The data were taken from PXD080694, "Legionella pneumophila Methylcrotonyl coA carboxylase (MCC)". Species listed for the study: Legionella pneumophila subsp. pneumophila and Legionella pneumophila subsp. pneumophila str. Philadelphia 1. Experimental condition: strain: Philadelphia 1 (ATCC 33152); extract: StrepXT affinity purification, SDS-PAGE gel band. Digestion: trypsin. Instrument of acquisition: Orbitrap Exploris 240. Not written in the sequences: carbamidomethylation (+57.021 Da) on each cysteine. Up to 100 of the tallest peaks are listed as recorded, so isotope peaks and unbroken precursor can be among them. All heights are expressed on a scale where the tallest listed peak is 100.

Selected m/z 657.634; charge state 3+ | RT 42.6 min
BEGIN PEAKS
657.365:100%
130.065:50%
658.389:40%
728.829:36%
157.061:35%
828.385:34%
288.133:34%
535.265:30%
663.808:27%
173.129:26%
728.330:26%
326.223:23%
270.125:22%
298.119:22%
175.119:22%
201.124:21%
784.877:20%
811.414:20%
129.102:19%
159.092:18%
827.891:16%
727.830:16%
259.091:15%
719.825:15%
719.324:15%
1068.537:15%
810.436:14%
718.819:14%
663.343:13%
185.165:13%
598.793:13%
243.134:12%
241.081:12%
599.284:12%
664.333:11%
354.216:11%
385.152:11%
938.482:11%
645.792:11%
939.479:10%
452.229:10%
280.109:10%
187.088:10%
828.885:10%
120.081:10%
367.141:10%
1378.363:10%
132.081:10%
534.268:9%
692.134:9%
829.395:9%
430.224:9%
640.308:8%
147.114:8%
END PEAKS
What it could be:
- EWSLEEEEQ(deam)FKTQMR | 0.60
- another sequence or form | 0.40
Precursor neutral mass: 1969.880 Da
Interpreted peaks: y11^2+ M+1 = 728.829 | y13^2+ = 828.385 | a2 = 288.133 | y4 = 535.265 | y10^2+ = 663.808 | y11^2+ = 728.330 | b2-H2O = 298.119 | y1 = 175.119 | y12^2+ = 784.877 | imm(W) = 159.092 | y11-NH3^2+ = 719.825 | y11-H2O^2+ = 719.324 | y8 = 1068.537 | y6 = 810.436 | b11^2+ = 718.819 | y9^2+ = 599.284 | b3-H2O = 385.152 | y13^2+ M+1 = 828.885 | imm(F) = 120.081 | y13^2+ M+2 = 829.395